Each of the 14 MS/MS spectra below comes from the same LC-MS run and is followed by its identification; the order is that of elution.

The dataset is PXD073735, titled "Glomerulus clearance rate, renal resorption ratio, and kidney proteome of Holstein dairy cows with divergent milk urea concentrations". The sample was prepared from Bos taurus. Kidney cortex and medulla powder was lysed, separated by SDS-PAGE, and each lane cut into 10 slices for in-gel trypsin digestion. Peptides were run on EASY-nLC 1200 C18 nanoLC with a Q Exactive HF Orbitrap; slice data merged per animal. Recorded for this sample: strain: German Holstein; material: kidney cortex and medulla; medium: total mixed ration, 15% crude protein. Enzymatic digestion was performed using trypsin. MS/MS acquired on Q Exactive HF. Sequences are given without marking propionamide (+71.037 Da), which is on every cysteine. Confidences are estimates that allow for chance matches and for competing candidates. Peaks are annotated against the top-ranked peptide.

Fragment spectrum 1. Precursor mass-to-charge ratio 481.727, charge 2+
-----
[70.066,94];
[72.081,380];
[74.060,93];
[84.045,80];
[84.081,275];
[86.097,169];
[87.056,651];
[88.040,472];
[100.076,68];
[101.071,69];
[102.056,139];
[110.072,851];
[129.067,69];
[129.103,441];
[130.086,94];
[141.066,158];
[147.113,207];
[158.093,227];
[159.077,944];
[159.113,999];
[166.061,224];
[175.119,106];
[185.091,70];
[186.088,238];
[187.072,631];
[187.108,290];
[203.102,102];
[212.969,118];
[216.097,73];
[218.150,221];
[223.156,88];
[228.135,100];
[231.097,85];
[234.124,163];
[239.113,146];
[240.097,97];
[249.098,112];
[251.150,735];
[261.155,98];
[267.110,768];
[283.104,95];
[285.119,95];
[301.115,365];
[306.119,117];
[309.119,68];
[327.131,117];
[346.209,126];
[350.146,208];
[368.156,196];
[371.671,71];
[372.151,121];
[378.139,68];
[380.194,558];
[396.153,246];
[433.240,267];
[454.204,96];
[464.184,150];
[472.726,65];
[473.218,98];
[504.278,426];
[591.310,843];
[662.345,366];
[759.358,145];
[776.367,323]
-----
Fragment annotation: 147.113 y1 +K, 218.150 y2 +A, 346.209 y4 +GA, 433.240 y5 +S, 504.278 y6 +A, 591.310 y7 +S, 662.345 y8 +A, 187.072 b2 +DA, 301.115 b3 +N, 372.151 b4 +A, 129.103 y1-H2O, 130.086 y1-NH3, 759.358 y9-NH3, 283.104 b3-H2O, 88.040 a1, 159.077 a2, 472.726 prec-H2O++, 473.218 prec-NH3++, 216.097 internal ASG, 84.081 imm(K-NH3), 87.056 imm(N)
Best candidate: DANASASGAAK
Posterior probability: 0.90
Competing matches: -
Modifications: none

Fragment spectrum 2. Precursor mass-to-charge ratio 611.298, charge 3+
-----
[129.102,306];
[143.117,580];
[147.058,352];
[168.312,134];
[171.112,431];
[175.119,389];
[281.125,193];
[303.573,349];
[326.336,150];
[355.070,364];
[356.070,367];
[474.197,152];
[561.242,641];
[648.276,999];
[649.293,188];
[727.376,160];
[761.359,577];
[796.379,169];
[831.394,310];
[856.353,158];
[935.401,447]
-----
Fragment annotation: 175.119 y1 +R, 561.242 y4 +PCD, 281.125 y4++, 648.276 y5 +S, 761.359 y6 +L, 935.401 y7 +C, 831.394 y13++, 171.112 b2 +AV, 143.117 a2
Best candidate: AVVKDQQQCLSPCDR
Posterior probability: 0.90
Competing matches: -
Modifications: only the fixed ones

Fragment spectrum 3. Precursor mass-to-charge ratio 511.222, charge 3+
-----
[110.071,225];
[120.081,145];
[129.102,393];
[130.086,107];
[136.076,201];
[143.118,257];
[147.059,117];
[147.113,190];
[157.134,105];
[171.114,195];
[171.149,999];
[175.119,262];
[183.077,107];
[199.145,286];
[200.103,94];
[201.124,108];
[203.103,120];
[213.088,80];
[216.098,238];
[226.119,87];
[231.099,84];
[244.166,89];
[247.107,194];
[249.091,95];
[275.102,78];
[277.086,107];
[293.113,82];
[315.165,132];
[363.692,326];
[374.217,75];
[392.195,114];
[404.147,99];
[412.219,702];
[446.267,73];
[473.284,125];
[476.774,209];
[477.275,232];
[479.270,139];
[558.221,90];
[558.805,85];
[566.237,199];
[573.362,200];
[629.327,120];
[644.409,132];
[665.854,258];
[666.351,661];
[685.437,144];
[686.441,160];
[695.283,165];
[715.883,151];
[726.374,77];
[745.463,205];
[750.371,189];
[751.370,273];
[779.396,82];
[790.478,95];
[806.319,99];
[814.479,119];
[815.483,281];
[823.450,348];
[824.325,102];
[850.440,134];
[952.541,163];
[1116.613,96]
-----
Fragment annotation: 147.113 y1 +K, 392.195 y3 +CA, 566.237 y4 +C, 695.283 y5 +E, 824.325 y6 +E, 293.113 b2 +EY, 129.102 y1-H2O, 130.086 y1-NH3, 201.124 y2-NH3, 806.319 y6-H2O, 275.102 b2-H2O, 404.147 b3-H2O, 136.076 imm(Y)
Best candidate: EYEATLEECCAK isolated at M+1
Posterior probability: 0.90
Competing matches: -
Modifications: only the fixed ones

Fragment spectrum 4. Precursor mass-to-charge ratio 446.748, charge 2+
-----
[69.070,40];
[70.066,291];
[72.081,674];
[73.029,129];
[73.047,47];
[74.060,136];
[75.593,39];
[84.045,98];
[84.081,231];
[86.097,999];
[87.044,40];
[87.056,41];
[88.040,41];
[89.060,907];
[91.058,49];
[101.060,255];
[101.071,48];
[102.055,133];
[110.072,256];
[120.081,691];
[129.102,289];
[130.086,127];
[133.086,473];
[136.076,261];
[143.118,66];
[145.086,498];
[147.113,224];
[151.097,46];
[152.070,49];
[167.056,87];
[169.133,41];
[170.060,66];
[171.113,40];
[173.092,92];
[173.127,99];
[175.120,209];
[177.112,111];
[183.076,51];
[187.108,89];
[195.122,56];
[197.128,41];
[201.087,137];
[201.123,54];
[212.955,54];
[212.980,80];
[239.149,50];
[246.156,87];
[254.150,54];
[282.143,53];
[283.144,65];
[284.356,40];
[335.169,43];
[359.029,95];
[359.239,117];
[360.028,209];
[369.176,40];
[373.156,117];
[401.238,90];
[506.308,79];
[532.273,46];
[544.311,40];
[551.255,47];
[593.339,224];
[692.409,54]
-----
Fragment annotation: 175.120 y1 +R, 246.156 y2 +A, 359.239 y3 +I, 506.308 y4 +F, 593.339 y5 +S, 692.409 y6 +V, 201.087 b2 +EA, 183.076 b2-H2O, 282.143 b3-H2O, 369.176 b4-H2O, 102.055 a1, 173.092 a2, 72.081 imm(V), 84.045 imm(E-H2O), 86.097 imm(L/I), 120.081 imm(F)
Best candidate: EAVSFIAR
Posterior probability: 0.99
Competing matches: -
Modifications: none

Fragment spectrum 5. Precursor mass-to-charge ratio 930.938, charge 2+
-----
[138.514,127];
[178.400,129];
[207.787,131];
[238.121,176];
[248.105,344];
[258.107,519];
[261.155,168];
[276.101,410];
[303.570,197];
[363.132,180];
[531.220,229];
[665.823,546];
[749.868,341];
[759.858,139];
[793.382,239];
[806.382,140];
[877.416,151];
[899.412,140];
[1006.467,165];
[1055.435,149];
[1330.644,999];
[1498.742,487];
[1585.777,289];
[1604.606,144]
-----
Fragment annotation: 261.155 y2 +NK, 806.382 y7, 877.416 y8 +A, 1006.467 y9 +E, 1330.644 y12 +PLN, 665.823 y12++, 1498.742 y14 +PA, 749.868 y14++, 1585.777 y15 +S, 793.382 y15++, 276.101 b2 +TC, 363.132 b3 +S, 531.220 b5 +PA, 248.105 a2
Best candidate: TCSPAPLNEASTDLENK
Posterior probability: 0.90
Competing matches: -
Modifications: only the fixed ones

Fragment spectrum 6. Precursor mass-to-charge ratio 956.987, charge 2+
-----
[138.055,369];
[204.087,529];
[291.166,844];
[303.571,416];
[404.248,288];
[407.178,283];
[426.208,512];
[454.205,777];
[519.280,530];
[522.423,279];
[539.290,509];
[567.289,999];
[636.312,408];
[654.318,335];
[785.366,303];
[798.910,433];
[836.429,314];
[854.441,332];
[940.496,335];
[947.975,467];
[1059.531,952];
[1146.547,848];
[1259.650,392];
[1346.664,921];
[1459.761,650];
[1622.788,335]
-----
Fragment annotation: 291.166 y3 +SGK, 404.248 y4 +I, 519.280 y5 +D, 1059.531 y10, 1146.547 y11 +S, 1259.650 y12 +L, 1346.664 y13 +S, 1459.761 y14 +L, 798.910 y15++ +H, 454.205 b4, 567.289 b5 +L, 654.318 b6 +S, 854.441 b8 +LS, 1622.788 b15, 636.312 b6-H2O, 836.429 b8-H2O, 426.208 a4, 539.290 a5, 947.975 prec-H2O++
Best candidate: STQHLSLSPQDSIDISGK
Posterior probability: 0.99
Competing matches: -
Modifications: none

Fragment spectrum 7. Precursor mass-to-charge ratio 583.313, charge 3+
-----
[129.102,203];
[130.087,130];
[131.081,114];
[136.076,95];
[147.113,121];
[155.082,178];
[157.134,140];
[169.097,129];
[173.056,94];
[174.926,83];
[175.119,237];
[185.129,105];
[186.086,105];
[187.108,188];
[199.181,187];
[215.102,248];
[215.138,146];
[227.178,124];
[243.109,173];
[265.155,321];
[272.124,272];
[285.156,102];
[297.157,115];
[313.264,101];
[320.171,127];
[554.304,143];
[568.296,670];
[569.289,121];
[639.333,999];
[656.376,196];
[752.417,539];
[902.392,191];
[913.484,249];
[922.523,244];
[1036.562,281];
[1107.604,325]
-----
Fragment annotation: 175.119 y1 +R, 568.296 y6, 639.333 y7 +A, 320.171 y7++, 752.417 y8 +I, 922.523 y10 +GL, 1036.562 y11 +N, 1107.604 y12 +A, 554.304 y12++, 215.102 b2 +VD, 272.124 b3 +G, 187.108 a2, 157.134 internal AL-CO, 173.056 internal DG, 185.129 internal AL, 186.086 internal AN, 199.181 internal LI-CO, 227.178 internal LI, 243.109 internal GAN, 285.156 internal NGL
Best candidate: VDGANALANGLIAGGHAAR
Posterior probability: 0.99
Competing matches: -
Modifications: none

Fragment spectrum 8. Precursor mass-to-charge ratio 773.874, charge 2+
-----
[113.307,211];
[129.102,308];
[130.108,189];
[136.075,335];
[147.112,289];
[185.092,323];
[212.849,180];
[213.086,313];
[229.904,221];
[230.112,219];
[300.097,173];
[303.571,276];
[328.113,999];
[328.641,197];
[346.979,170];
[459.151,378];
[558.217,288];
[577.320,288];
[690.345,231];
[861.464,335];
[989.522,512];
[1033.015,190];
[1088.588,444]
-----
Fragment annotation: 147.112 y1 +K, 577.320 y5, 861.464 y8 +NAV, 989.522 y9 +Q, 1088.588 y10 +V, 213.086 b2 +DP, 328.113 b3 +D, 459.151 b4 +M, 558.217 b5 +V, 129.102 y1-H2O, 185.092 a2
Best candidate: DPDMVQNAVSETIK
Posterior probability: 0.99
Competing matches: -
Modifications: none

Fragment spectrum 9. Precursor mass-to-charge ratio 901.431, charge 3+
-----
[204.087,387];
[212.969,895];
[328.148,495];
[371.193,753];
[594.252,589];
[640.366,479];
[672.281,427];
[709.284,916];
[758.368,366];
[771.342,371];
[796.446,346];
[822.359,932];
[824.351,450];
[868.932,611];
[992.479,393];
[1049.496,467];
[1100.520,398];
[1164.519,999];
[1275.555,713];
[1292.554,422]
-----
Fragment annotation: 594.252 y5, 709.284 y6 +D, 822.359 y7 +I, 992.479 y9 +GL, 1049.496 y10 +G, 1164.519 y11 +D, 1292.554 y12 +Q, 371.193 b3 +IQE, 640.366 b6 +LGV, 796.446 b8 +GV, 758.368 y7-CH4SO, 1100.520 y11-CH4SO, 1275.555 y12-NH3
Best candidate: IQELGVGVQEEEVQDGGLIDNM[+15.9949]DAK
Posterior probability: 0.90
Competing matches: -
Modifications: oxidation on M22

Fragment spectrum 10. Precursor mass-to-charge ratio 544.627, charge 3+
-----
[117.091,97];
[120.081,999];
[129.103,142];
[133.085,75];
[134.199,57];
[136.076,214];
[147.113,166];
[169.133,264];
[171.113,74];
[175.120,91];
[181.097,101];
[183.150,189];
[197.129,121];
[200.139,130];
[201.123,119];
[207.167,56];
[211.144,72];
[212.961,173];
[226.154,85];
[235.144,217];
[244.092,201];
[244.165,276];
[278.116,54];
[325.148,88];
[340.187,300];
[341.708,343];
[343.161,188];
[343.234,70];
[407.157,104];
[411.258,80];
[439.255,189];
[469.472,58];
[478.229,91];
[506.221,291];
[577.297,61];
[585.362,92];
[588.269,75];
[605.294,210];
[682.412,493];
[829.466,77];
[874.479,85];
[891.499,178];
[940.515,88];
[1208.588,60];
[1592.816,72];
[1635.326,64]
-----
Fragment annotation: 147.113 y1 +K, 244.165 y2 +P, 343.234 y3 +V, 585.362 y5 +LE, 682.412 y6 +P, 341.708 y6++, 829.466 y7 +F, 506.221 b4, 605.294 b5 +V, 129.103 y1-H2O, 226.154 y2-H2O, 588.269 b5-NH3, 235.144 a2, 478.229 a4, 577.297 a5, 169.133 internal VP-CO, 183.150 internal PL-CO, 197.129 internal VP, 211.144 internal PL, 244.092 internal NE, 325.148 internal NEV-H2O, 340.187 internal PLE, 343.161 internal NEV, 407.157 internal YNE, 439.255 internal PLEV, 120.081 imm(F), 136.076 imm(Y)
Best candidate: VYNEVPTFPLEVPK
Posterior probability: 0.99
Competing matches: -
Modifications: none

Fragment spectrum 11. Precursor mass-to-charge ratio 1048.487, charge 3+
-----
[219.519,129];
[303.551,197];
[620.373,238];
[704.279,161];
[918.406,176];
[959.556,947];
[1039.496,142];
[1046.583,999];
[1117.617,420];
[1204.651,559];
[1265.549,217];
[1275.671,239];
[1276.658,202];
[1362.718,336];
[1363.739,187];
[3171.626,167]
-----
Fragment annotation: 620.373 y5, 959.556 y8 +PEI, 1046.583 y9 +S, 1117.617 y10 +A, 1204.651 y11 +S, 1362.718 y13 +SA, 1265.549 b12
Best candidate: EISPTSYSADDVSEGNESASASPEINLFVK
Posterior probability: 0.90
Competing matches: -
Modifications: none

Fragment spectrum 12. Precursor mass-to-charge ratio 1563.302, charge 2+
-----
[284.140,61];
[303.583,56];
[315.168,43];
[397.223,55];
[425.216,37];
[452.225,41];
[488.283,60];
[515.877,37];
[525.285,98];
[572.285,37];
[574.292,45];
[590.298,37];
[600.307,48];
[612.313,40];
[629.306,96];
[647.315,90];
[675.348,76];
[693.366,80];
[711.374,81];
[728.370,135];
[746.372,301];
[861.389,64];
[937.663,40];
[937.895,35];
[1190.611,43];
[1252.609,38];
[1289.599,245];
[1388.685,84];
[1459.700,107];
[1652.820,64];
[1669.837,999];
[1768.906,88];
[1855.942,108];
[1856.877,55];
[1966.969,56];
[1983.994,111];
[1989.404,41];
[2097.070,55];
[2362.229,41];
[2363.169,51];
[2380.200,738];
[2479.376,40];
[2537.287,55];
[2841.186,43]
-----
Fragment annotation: 488.283 y4, 861.389 y7 +DEE, 1289.599 y11, 1459.700 y13 +AV, 1669.837 y15 +PI, 1768.906 y16 +V, 1855.942 y17 +S, 1983.994 y18 +Q, 2097.070 y19 +L, 1190.611 y21++ +PW, 315.168 b4, 590.298 b6 +QF, 647.315 b7 +G, 746.372 b8 +V, 2380.200 b23, 600.307 y5-NH3, 1652.820 y15-NH3, 1966.969 y18-NH3, 425.216 b5-H2O, 572.285 b6-H2O, 629.306 b7-H2O, 728.370 b8-H2O, 2362.229 b23-H2O, 284.140 internal PW, 397.223 internal PWL, 525.285 internal PWLQ, 612.313 internal PWLQS
Best candidate: TAAAQFGVPWLQSVPIAVSNNIDEEELAR
Posterior probability: 0.99
Competing matches: -
Modifications: none

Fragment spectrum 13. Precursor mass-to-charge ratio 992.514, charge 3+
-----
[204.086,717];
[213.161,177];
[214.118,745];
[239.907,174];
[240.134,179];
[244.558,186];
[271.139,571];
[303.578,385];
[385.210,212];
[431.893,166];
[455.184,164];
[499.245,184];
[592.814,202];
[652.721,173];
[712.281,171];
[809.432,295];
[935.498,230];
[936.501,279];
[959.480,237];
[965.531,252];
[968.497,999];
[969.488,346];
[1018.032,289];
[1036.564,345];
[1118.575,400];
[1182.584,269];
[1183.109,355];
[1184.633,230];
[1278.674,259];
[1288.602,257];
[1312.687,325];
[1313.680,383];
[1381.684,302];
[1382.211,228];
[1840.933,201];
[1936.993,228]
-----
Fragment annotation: 809.432 y7, 965.531 y9 +GV, 1036.564 y10 +A, 1278.674 y12 +LE, 968.497 y18++, 1018.032 y19++ +V, 1182.584 y22++ +EAE, 1381.684 y26++, 214.118 b2 +NV, 271.139 b3 +G, 499.245 b5 +LD, 936.501 y18-CH4SO++, 959.480 y18-H2O++
Best candidate: NVGLDIEAEVPAVKDM[+15.9949]LEAGVLDTYLGK
Posterior probability: 0.90
Competing matches: -
Modifications: oxidation on M16

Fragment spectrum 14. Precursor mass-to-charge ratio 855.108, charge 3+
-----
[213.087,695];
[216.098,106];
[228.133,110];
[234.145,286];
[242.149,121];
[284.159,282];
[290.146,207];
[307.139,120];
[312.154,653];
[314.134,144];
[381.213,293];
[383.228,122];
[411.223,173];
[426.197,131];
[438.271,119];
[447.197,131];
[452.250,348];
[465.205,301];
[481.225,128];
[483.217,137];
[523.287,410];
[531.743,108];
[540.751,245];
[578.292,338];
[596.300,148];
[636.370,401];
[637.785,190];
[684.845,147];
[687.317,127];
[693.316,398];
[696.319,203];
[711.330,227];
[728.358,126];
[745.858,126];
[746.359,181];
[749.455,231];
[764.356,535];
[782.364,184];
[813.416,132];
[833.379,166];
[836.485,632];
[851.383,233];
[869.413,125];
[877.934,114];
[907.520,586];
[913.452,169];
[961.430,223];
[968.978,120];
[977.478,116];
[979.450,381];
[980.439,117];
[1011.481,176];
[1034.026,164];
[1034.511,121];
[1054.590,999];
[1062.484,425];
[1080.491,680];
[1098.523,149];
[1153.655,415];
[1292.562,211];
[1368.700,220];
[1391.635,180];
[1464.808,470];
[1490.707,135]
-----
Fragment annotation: 290.146 y2 +DR, 746.359 y6, 1011.481 y8 +HQ, 1368.700 y11 +PLF, 684.845 y11++, 728.358 y12++ +S, 813.416 y14++ +GL, 242.149 b3 +AAV
Best candidate: AAVQQLQAQGLSPLFHQLDIDDR
Posterior probability: 0.90
Competing matches: -
Modifications: none